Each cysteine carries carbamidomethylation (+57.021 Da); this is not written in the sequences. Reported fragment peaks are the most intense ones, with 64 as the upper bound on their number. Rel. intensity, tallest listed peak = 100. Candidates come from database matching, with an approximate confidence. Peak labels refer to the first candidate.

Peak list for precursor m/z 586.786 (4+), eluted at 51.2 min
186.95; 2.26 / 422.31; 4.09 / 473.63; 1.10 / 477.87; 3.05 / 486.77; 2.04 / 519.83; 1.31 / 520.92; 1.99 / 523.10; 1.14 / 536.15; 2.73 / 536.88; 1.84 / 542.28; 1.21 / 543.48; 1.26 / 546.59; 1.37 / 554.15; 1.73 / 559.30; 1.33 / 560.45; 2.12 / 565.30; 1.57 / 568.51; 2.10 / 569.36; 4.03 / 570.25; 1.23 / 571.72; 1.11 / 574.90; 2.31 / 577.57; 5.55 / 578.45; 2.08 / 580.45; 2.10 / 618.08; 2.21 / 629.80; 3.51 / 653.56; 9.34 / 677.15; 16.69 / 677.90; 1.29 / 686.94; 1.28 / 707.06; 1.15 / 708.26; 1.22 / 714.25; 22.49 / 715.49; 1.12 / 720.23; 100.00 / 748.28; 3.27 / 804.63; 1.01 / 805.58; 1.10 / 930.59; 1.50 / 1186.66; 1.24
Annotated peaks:
m/z 186.95: b2+
m/z 422.31: y7++
m/z 486.77: y8++
m/z 569.36: b6-H2O+
m/z 570.25: b6-H2O+ isotope
m/z 618.08: y10++
m/z 653.56: y17+++
m/z 677.15: y18+++
m/z 714.25: y19-H2O+++
m/z 720.23: y19+++
Interpretation: SVEAAEVVHSTFDEPPEHHVK
ID confidence: 90%
Alternatives: none close
Modifications: none
Explained intensity: 74%
Bond coverage: 6 of 20
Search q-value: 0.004
Source protein: Transcription termination factor Rho (rho, A0A0H3KHZ8)
Protein positions: 230-250
Neutral mass: 2343.115 Da
Stretches of unproven order: S1-V2, A5-T11, F12-D13, P15-K21

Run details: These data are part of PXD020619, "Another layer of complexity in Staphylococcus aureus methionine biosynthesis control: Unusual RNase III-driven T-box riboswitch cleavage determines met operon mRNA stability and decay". This one is from Staphylococcus aureus subsp. aureus str. Newman. Sample details: strain: Newman; material: cells; medium: chemically defined medium without methionine; treatment: methionine addition after methionine deprivation; dose: 10 mM methionine; time: 60 min after methionine addition; method: Orbitrap Elite, label-free. Proteolysis was carried out with trypsin. Fragmentation = CID. Fragment tolerance: 0.5 m/z.